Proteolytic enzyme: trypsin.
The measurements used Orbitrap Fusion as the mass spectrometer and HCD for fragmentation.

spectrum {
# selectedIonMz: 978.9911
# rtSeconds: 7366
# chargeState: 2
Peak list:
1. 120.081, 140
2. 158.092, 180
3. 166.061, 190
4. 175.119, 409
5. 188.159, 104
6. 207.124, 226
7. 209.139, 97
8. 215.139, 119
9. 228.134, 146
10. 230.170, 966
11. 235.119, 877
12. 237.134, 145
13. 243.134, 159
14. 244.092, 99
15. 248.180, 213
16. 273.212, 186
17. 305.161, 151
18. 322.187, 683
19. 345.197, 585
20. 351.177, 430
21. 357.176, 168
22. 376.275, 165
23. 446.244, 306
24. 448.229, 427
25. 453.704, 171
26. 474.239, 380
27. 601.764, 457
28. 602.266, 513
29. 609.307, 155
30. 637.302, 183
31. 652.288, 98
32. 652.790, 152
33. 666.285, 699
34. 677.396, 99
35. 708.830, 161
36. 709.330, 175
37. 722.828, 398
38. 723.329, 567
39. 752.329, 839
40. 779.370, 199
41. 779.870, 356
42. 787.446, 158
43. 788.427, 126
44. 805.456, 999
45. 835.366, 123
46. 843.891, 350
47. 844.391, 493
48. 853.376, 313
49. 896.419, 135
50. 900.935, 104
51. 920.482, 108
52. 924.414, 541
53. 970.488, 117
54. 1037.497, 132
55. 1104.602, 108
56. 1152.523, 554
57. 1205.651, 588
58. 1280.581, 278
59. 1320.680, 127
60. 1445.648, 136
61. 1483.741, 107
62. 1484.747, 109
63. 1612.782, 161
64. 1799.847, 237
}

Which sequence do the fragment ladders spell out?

Neutral mass 1955.968 Da (precursor m/z 978.9911, 2+).

The y-ion series, read from the C-terminus, with a start of 19.018 (water plus a proton):
y1 175.119: +156.101 = R
y2 322.187: +147.068 = F
y? 677.396: +355.209 = a stretch of undetermined residues
y? 805.456: +128.060 = Q
y? 920.482: +115.026 = D
y? 1104.602: +184.120 = a mass that would fit A + L/I
y? 1205.651: +101.049 = T
y? 1320.680: +115.029 = D
y? 1483.741: +163.061 = Y
y? 1612.782: +129.041 = E
Remaining mass between the last y ion and MH+: 344.19 = D with the terminal +229.16

For the b series, read from the N-terminus and start from a proton (1.007):
b1 345.197: +344.190 = D with the terminal +229.16
b2 474.239: +129.042 = E
b3 637.302: +163.063 = Y
b4 752.329: +115.027 = D
b5 853.376: +101.047 = T
b6 924.414: +71.038 = A
b7 1037.497: +113.083 = L/I
b8 1152.523: +115.026 = D
b9 1280.581: +128.058 = Q

Putting the steps together: [TMT6plex]-DEYDTALDQ[gap 355.209]FR. This is not a full sequence. Leu and Ile weigh the same, so both are written L.

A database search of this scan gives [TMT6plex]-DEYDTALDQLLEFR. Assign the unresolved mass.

The gap of 355.209 is LLE, calculated 355.211.
Peptide mass: 1955.968 Da (calculated).

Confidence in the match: 99%
Peak annotations: imm(F) (120.081) | y1-NH3 (158.092) | y1 (175.119) | internal LE-CO (215.139) | whole tag (230.170) | internal LE (243.134) | internal DQ (244.092) | y2-NH3 (305.161) | y2 (322.187) | b1 (345.197) | internal LDQ (357.176) | a2 (446.244) | b2 (474.239) | a3 (609.307) | b3 (637.302) | y5 (677.396) | b4 (752.329) | y6-H2O (787.446) | y6-NH3 (788.427) | y6 (805.456) | b5-H2O (835.366) | b5 (853.376) | a6 (896.419) | y7 (920.482) | b6 (924.414) | b7 (1037.497) | y9 (1104.602) | b8 (1152.523) | y10 (1205.651) | b9 (1280.581) | y11 (1320.680) | y12 (1483.741) | y12 M+1 (1484.747) | y13 (1612.782)